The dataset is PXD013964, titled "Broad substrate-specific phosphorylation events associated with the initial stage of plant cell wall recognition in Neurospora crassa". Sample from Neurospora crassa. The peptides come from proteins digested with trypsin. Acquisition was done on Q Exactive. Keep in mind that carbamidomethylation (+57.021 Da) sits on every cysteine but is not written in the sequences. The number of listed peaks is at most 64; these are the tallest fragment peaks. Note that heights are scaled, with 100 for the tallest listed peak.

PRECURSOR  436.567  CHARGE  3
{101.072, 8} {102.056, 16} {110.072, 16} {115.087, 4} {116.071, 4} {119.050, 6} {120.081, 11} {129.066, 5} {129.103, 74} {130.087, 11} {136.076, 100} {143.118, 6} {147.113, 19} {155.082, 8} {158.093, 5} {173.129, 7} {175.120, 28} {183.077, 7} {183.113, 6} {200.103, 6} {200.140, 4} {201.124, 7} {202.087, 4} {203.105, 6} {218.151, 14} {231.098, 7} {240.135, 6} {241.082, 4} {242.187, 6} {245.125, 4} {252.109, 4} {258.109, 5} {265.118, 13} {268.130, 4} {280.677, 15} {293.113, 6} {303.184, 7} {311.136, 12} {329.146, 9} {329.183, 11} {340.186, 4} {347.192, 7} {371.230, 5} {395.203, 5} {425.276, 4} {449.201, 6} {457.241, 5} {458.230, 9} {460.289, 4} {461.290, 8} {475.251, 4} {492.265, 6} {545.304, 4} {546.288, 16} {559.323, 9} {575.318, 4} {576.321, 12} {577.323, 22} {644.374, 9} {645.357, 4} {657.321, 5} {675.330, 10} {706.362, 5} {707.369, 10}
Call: IKEYVEAQEAK
Certainty: firm
Modified residues: none
Calculated monoisotopic mass: 1306.6769 Da
Explained intensity: 52%
Protein: uS12 prolyl 3,4-dihydroxylase (NCU00520, Q7SCL7)
Peak assignments:
{101.072, 8}(imm(Q)) {102.056, 16}(imm(E)) {110.072, 16}(unknown) {115.087, 4}(unknown) {116.071, 4}(unknown) {119.050, 6}(unknown) {120.081, 11}(unknown) {129.066, 5}(unknown) {129.103, 74}(y1-H2O) {130.087, 11}(y1-NH3) {136.076, 100}(imm(Y)) {143.118, 6}(unknown) {147.113, 19}(y1) {155.082, 8}(unknown) {158.093, 5}(unknown) {173.129, 7}(unknown) {175.120, 28}(unknown) {183.077, 7}(unknown) {183.113, 6}(unknown) {200.103, 6}(unknown) {200.140, 4}(y2-H2O) {201.124, 7}(y2-NH3) {202.087, 4}(unknown) {203.105, 6}(unknown) {218.151, 14}(y2) {231.098, 7}(unknown) {240.135, 6}(unknown) {241.082, 4}(unknown) {242.187, 6}(b2) {245.125, 4}(unknown) {252.109, 4}(unknown) {258.109, 5}(unknown) {265.118, 13}(unknown) {268.130, 4}(unknown) {280.677, 15}(unknown) {293.113, 6}(unknown) {303.184, 7}(unknown) {311.136, 12}(int EAQ-H2O) {329.146, 9}(int EAQ) {329.183, 11}(y3-H2O) {340.186, 4}(unknown) {347.192, 7}(y3) {371.230, 5}(b3) {395.203, 5}(unknown) {425.276, 4}(unknown) {449.201, 6}(unknown) {457.241, 5}(y4-H2O) {458.230, 9}(y4-NH3) {460.289, 4}(unknown) {461.290, 8}(unknown) {475.251, 4}(y4) {492.265, 6}(unknown) {545.304, 4}(unknown) {546.288, 16}(y5) {559.323, 9}(unknown) {575.318, 4}(unknown) {576.321, 12}(unknown) {577.323, 22}(unknown) {644.374, 9}(unknown) {645.357, 4}(unknown) {657.321, 5}(y6-H2O) {675.330, 10}(y6) {706.362, 5}(unknown) {707.369, 10}(unknown)